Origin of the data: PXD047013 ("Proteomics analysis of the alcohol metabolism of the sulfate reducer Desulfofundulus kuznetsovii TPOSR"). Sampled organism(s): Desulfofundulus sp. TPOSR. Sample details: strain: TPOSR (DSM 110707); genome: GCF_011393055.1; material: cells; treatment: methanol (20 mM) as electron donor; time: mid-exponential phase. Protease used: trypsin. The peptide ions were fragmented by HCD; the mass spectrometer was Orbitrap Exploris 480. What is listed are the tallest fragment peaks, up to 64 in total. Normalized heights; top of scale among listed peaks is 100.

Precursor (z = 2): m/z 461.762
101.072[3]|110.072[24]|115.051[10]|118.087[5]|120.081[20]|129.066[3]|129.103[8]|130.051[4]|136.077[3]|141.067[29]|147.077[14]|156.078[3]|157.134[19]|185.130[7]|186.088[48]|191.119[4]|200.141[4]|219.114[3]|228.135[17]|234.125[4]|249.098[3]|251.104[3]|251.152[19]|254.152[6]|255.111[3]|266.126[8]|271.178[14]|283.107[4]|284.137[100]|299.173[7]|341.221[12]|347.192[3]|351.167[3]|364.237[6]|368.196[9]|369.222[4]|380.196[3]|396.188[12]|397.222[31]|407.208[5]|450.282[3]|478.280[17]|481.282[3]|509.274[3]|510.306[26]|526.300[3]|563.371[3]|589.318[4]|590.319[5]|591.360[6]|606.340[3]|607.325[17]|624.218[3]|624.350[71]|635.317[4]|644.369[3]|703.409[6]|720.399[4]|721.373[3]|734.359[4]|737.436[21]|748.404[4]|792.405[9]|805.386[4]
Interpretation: GGALNLIHQ - almost certain, 99%
Modifications: none
Formula: C40H67N13O12
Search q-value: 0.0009
Protein match: Flagellar biosynthesis protein FlhF (SAMN02745219_01568, A0A1M6FVQ5)
Location: 376-384
Precursor neutral mass: 921.509 Da
Peptide ends: one end was not made by the enzyme
Residues the ladder does not order: none
Peaks accounted for:
101.072,imm. Q
110.072,imm. H
115.051,b2
129.066,y1-H2O
130.051,y1-NH3
147.077,y1
157.134,internal AL-CO
185.130,internal AL
186.088,b3
200.141,internal LN-CO
228.135,internal LN
251.152,internal IH
266.126,y2-H2O
271.178,a4
284.137,y2
299.173,b4
341.221,internal LNL
364.237,internal LIH
369.222,y6²⁺
380.196,y3-NH3
396.188,b5-NH3
397.222,y3
478.280,internal NLIH
509.274,b6-NH3
510.306,y4
526.300,b6
607.325,y5-NH3
624.350,y5
737.436,y6